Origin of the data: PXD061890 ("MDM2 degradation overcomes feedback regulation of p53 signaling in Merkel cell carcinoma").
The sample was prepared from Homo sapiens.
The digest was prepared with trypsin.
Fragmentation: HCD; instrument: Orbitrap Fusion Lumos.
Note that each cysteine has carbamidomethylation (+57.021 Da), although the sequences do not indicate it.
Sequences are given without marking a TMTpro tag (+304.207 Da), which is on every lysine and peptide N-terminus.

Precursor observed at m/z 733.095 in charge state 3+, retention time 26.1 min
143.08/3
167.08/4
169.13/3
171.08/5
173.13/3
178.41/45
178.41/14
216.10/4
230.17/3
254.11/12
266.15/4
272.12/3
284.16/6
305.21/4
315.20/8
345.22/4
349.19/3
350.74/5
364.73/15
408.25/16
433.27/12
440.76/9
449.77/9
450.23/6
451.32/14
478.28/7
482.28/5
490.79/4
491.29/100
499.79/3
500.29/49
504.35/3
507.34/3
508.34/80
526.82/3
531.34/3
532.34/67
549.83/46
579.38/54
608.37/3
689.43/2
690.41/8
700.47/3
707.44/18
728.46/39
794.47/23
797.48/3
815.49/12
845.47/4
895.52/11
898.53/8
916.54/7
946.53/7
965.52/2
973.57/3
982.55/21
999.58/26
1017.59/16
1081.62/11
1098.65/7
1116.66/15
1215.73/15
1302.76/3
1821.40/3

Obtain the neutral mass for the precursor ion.
The m/z less the proton mass (1.00728), all multiplied by 3, is 2196.263 Da.

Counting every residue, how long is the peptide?
Residue count: 16.

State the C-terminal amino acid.
Lysine (K)

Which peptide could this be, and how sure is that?
1. QVPVSTTVVSTSQAGK - 99%

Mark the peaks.
int(SQ) at 216.10, int(PVS-H2O) at 266.15, int(PVS) at 284.16, cleaved tag at 305.21, b1+ at 433.27, y1+ at 451.32, a2+ at 504.35, y2+ at 508.34, b2+ at 532.34, y3+ at 579.38, y4-H2O+ at 689.43, y4-NH3+ at 690.41, a4+ at 700.47, y4+ at 707.44, b4+ at 728.46, y5+ at 794.47, b5-H2O+ at 797.48, b5+ at 815.49, y6+ at 895.52, b6-H2O+ at 898.53, b6+ at 916.54, y7-NH3+ at 965.52, y7+ at 982.55, b7-H2O+ at 999.58, b7+ at 1017.59, y8+ at 1081.62, b8-H2O+ at 1098.65, b8+ at 1116.66, b9+ at 1215.73, b10+ at 1302.76

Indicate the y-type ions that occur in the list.
y1, y2, y3, y4, y5, y6, y7 and y8.